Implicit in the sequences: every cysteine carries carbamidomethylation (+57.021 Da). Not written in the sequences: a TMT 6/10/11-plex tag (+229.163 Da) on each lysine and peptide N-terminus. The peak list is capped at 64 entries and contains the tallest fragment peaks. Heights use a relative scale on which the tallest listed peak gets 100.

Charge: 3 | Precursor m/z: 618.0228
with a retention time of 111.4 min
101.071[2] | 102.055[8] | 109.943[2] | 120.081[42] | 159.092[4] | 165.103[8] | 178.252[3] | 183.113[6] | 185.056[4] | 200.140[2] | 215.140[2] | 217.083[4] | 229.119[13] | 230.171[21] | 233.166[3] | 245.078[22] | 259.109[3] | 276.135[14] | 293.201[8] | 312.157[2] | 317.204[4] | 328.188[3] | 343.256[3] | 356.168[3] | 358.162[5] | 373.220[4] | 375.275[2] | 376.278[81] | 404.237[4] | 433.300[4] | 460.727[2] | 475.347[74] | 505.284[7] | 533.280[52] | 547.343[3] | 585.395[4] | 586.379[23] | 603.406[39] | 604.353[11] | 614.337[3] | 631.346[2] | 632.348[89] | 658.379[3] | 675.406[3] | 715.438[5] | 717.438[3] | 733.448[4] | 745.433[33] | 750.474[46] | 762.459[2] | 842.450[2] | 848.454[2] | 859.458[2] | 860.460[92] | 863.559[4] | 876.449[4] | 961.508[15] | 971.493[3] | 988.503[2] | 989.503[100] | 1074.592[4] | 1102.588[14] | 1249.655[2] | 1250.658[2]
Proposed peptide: SSEVIDEIFQVK
Reliability: 99%
Could also be: none
Calculated monoisotopic mass: 1851.0395 Da | Error: +3.8 ppm | Share of listed intensity explained: 90% | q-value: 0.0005 | Protein's organism: Desulfitobacterium hafniense | Neutral mass: 1851.047 Da | Peptide ends: one end was not made by the enzyme | Order not fixed by the main ion series: none
Fragment annotation:
- y1, 376.278
- y2, 475.347
- y3, 603.406
- y4, 750.474
- y5, 863.559
- b1, 317.204
- b2, 404.237
- b3, 533.280
- b4, 632.348
- b5, 745.433
- b6, 860.460
- b7, 989.503
- b8, 1102.588
- b9, 1249.655
- y3-H2O, 585.395
- y3-NH3, 586.379
- y4-NH3, 733.448
- b4-H2O, 614.337
- b6-H2O, 842.450
- b7-H2O, 971.493
- a3, 505.284
- a4, 604.353
- a5, 717.438
- a7, 961.508
- a8, 1074.592
- int. SE, 217.083
- int. EV, 229.119
- int. DE, 245.078
- int. FQ, 276.135
- int. VID, 328.188
- int. IDE, 358.162
- Q immonium, 101.071
- E immonium, 102.055
- F immonium, 120.081
- whole tag, 230.171
- b9 isotope, 1250.658

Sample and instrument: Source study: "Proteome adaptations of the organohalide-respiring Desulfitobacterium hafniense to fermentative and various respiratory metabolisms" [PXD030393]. Taxonomy: Desulfitobacterium hafniense DCB-2. Experimental condition: strain: DCB-2; material: cells; extract: OFF-Gel peptide fraction; fraction: 01. Protease used: trypsin. Spectra were acquired by HCD fragmentation; the instrument was Orbitrap Fusion Lumos.